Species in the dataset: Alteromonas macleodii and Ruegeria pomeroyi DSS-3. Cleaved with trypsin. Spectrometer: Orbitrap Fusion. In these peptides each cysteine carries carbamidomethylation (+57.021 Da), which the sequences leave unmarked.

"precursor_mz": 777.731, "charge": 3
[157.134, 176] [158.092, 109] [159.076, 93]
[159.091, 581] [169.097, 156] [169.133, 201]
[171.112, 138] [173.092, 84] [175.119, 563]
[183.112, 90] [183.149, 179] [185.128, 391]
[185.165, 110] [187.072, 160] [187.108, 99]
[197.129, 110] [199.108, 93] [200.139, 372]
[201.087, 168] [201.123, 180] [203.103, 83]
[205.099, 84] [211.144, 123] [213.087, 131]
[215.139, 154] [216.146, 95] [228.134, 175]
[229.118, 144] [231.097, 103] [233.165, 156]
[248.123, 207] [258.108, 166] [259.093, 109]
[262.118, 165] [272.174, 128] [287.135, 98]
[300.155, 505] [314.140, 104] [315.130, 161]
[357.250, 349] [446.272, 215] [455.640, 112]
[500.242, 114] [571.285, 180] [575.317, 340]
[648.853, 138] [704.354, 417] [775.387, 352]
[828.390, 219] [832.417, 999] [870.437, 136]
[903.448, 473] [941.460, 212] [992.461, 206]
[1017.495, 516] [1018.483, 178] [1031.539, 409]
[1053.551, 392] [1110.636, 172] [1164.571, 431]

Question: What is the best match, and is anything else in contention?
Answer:
- IADLAEAEGALLFNAGAEESALR: 99%

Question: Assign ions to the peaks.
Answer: 157.134 (a(2)); 158.092 (y(1)-17); 159.076 (internal-SA); 173.092 (internal-AE-28); 175.119 (y(1)); 185.128 (b(2)); 187.072 (internal-AD); 201.087 (internal-AE); 201.123 (internal-DL-28); 229.118 (internal-DL); 231.097 (internal-EE-28); 258.108 (internal-AEG); 259.093 (internal-EE); 262.118 (internal-FN); 300.155 (b(3)); 446.272 (y(4)); 500.242 (y(10)-18(2+)); 575.317 (y(5)); 704.354 (y(6)); 775.387 (y(7)); 832.417 (y(8)); 903.448 (y(9)); 941.460 (b(10)); 1017.495 (y(10)); 1164.571 (y(11))

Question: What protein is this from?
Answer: Uncharacterized protein (SPO1514, Q5LTA0, Ruegeria pomeroyi), residues 116 to 138.

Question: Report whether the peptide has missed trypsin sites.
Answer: Zero.

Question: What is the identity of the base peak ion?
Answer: At m/z 832.417: y(8), corresponding to the last 8 residues (GAEESALR), charge 1+.